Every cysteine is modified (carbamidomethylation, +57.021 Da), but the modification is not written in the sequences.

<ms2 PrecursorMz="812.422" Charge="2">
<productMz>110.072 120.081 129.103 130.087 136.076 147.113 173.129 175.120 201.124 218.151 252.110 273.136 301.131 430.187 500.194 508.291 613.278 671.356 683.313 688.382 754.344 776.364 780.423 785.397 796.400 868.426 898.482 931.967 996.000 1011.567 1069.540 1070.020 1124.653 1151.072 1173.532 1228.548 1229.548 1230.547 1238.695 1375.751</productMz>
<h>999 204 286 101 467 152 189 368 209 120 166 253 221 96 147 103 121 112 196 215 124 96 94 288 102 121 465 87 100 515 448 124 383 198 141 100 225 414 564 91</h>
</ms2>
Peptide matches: {"M[Oxidation]THNLLLNYGLYR": "99%"}
Explained intensity: 54%
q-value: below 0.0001
Peak identities:
110.072,immonium H
1238.695,y(10)
1011.567,y(8)
136.076,immonium Y
898.482,y(7)
1124.653,y(9)
175.120,y(1)
785.397,y(6)
688.382,y(11)^2+
252.110,int. HN
500.194,b(4)
613.278,b(5)
671.356,y(5)
508.291,y(4)
780.423,prec-CH4SO^2+
1375.751,y(11)

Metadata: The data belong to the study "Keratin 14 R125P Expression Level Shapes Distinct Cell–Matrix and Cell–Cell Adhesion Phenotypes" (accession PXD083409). The specimen is from Homo sapiens. Proteolytic enzyme: trypsin. Run on Q Exactive HF.